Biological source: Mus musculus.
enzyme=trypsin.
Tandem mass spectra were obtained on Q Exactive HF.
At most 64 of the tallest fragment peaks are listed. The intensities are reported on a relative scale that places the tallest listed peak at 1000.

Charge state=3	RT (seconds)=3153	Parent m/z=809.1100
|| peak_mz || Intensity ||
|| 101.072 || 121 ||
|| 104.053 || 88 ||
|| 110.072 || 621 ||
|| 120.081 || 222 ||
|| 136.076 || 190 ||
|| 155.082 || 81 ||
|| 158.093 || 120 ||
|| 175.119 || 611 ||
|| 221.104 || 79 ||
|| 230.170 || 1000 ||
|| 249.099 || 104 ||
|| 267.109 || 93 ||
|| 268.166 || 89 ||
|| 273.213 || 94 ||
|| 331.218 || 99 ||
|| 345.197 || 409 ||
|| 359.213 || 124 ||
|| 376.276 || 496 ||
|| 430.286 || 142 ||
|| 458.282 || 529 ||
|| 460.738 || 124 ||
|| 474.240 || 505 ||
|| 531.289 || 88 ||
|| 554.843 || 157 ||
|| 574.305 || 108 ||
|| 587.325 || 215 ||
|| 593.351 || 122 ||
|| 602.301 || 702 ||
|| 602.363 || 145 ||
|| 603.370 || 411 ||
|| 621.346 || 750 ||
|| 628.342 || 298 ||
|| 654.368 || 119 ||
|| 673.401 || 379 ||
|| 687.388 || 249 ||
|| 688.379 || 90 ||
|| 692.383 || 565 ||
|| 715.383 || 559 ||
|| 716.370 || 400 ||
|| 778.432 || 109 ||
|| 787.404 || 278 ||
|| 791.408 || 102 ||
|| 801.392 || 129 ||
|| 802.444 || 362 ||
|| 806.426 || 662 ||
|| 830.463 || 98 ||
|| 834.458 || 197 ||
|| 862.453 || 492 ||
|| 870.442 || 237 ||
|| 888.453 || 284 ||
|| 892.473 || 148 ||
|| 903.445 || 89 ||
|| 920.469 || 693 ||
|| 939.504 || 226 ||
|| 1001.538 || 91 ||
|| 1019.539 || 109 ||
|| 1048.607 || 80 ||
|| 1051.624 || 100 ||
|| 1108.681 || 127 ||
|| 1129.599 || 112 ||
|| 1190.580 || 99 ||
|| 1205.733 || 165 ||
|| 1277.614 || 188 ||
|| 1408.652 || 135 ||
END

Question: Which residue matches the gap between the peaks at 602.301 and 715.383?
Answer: A residue mass of 113.084, that of leucine or isoleucine (L/I), matches the observed gap of 113.082.

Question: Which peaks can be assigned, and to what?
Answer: y(1) +K[TMT6plex] at 376.28, y(3) +YD at 654.37, y(5) +PK[TMT6plex] at 1108.68, y(5)++ at 554.84, y(6) +P at 1205.73, y(6)++ at 603.37, b(1) +[TMT6plex]-E at 359.21, b(2) +D at 474.24, b(3) +Q at 602.30, b(4) +I at 715.38, b(5) +F at 862.45, a(1) at 331.22, a(3) at 574.31, a(4) at 687.39, a(5) at 834.46, PPK[TMT6plex]YD internal at 830.46, Q immonium at 101.07, M immonium at 104.05, F immonium at 120.08, Y immonium at 136.08, intact tag at 230.17

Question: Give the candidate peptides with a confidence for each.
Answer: [TMT6plex]-EDQIFPM[Oxidation]NPPK[TMT6plex]YDK[TMT6plex]
Probability correct: 0.99

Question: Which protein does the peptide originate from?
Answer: Myosin-2 (Myh2, G3UW82), residues 74 to 87.

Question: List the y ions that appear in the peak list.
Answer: y1, y3, y5 and y6.